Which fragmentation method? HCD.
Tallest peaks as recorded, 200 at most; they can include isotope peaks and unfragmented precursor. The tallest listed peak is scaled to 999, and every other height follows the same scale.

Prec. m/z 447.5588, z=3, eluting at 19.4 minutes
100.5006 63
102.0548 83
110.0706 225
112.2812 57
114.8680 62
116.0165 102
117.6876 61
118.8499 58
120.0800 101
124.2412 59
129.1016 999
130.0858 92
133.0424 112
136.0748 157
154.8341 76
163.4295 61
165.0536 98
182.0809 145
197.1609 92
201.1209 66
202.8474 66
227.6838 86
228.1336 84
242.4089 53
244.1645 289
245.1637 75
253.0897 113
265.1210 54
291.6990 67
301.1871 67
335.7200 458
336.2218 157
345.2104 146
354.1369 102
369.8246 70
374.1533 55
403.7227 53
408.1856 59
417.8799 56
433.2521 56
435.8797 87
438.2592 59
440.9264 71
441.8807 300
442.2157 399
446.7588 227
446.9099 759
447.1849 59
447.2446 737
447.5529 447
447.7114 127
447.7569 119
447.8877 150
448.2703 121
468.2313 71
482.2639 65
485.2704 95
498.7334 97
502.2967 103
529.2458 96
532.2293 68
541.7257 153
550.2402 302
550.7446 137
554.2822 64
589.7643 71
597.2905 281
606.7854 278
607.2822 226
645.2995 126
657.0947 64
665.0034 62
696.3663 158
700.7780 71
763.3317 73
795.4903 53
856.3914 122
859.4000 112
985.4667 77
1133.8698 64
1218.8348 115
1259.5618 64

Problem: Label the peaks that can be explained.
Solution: y_2 = 244.1645, y_3 = 345.2104, y_4 = 482.2639, y_5 = 597.2905, y_6 = 696.3663, y_7 = 856.3914, y_9²⁺ = 550.2402, y_10²⁺ = 606.7854, b_4 = 485.2704, b_5 = 645.2995, b_7 = 859.4000, b_8²⁺ = 498.7334, y_1-H2O = 129.1016, y_1-NH3 = 130.0858, y_9-NH3²⁺ = 541.7257, prec-NH3³⁺ = 441.8807, internal DHT = 354.1369, immonium E = 102.0548, immonium H = 110.0706, immonium C(cam) = 133.0424, prec-NH3³⁺ M+1 = 442.2157, y_9²⁺ M+1 = 550.7446, y_10²⁺ M+1 = 607.2822

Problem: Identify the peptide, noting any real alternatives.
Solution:
* KLNEC(cam)VDHTPK [99%]

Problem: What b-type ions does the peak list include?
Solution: b4, b5, b7 and b8.

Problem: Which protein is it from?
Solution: Glutathione S-transferase omega-1 (GSTO1, P78417), residues 188 to 198.

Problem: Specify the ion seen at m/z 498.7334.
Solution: m/z 498.7334: b_8²⁺, the first 8 residues (KLNECVDH), charge 2+.

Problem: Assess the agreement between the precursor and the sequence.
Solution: Calculation gives m/z 447.5591, hence an error of -0.6 ppm.